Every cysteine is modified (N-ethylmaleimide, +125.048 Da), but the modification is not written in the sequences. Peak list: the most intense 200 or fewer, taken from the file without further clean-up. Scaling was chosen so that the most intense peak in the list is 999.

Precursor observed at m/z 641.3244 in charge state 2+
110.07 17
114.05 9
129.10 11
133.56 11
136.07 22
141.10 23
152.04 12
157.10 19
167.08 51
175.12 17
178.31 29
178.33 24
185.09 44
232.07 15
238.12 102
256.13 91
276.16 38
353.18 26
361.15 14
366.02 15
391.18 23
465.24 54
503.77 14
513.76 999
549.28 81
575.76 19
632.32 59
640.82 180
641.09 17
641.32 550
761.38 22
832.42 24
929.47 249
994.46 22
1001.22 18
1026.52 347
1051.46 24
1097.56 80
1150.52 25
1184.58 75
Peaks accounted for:
  157.10 a2
  167.08 b2-H2O
  175.12 y1
  185.09 b2
  238.12 b3-H2O
  256.13 b3
  353.18 b4
  465.24 y8²⁺
  513.76 y9²⁺
  549.28 y10²⁺
  632.32 prec-H2O²⁺
  641.32 prec²⁺
  761.38 y6
  832.42 y7
  929.47 y8
  1026.52 y9
  1097.56 y10
  1184.58 y11
Rank 1: PSAPPAEQSLER, almost certain, 99%
Elemental formula: C54H88N16O20
Theoretical neutral mass: 1280.6361 Da
Error: -1.4 ppm
Explained intensity: 83%
Precursor neutral mass: 1280.634 Da

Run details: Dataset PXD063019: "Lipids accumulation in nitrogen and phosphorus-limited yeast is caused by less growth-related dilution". The study covers Yarrowia lipolytica and Rhodotorula toruloides. Recorded for this sample: strain: IFO0880; material: cells; method: label-free data-dependent acquisition, Orbitrap Fusion Lumos. Proteolysis was carried out with trypsin. Fragmented by HCD.